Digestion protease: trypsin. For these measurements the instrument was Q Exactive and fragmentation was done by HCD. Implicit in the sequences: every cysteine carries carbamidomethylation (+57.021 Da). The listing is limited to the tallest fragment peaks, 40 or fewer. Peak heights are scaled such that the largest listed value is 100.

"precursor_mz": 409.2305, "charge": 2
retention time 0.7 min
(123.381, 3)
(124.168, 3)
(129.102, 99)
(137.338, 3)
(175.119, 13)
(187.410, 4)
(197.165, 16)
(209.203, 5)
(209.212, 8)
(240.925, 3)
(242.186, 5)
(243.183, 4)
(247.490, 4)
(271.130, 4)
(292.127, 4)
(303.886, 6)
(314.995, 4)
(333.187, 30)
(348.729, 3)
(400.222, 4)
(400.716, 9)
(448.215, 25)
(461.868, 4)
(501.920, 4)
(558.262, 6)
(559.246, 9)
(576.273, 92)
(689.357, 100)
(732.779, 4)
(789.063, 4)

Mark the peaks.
{"y1 +R": 175.119, "y3 +AS": 333.187, "y4 +D": 448.215, "y5 +Q": 576.273, "y6 +L": 689.357, "b2 +KL": 242.186, "y5-H2O": 558.262, "y5-NH3": 559.246, "precursor-H2O²⁺": 400.222, "precursor-NH3²⁺": 400.716}

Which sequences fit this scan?
KLQDASR
Certainty: 99%
Competing matches: -

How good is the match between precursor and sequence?
The expected m/z is 409.2300, making the error +1.3 ppm.